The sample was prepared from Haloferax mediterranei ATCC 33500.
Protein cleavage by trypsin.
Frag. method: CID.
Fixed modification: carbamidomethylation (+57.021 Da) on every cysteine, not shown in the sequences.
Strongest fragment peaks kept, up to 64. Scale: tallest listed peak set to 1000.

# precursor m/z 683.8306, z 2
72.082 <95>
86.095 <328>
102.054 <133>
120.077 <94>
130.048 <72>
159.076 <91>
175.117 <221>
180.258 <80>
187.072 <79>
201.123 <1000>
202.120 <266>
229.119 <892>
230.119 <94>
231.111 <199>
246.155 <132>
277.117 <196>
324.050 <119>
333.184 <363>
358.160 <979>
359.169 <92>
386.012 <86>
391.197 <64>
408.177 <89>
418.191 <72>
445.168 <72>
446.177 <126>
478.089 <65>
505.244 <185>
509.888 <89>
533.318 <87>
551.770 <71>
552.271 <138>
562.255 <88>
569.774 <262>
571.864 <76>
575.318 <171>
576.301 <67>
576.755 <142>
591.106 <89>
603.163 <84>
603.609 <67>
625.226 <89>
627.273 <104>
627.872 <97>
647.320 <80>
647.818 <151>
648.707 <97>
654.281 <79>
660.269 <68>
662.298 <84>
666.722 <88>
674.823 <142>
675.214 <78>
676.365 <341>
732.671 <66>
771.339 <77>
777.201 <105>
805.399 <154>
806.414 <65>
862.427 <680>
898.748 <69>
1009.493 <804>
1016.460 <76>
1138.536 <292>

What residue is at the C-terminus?
That is arginine (R).

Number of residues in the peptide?
12 residues in total.

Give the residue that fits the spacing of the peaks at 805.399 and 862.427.
The gap is 57.028, which matches glycine (G), residue mass 57.021.

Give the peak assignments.
175.117 → y1 +R
246.155 → y2 +A
333.184 → y3 +S
575.318 → y5 +EL
676.365 → y6 +T
805.399 → y7 +E
862.427 → y8 +G
1009.493 → y9 +F
505.244 → y9 2+
1138.536 → y10 +E
569.774 → y10 2+
229.119 → b2 +DL
358.160 → b3 +E
562.255 → b5 +FG
1016.460 → b9-H2O
201.123 → a2
674.823 → prec-H2O 2+
159.076 → internal SA
187.072 → internal GE
277.117 → internal EF
86.095 → Imm-L/I
102.054 → Imm-E

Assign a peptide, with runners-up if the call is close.
DLEFGETELSAR [99%]

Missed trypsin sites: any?
No, none.

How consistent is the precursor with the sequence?
Referenced to the computed m/z of 683.8279, the error is +4.0 ppm.

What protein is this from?
Alkylhydroperoxidase (HFX_0890, I3R301), residues 38 to 49.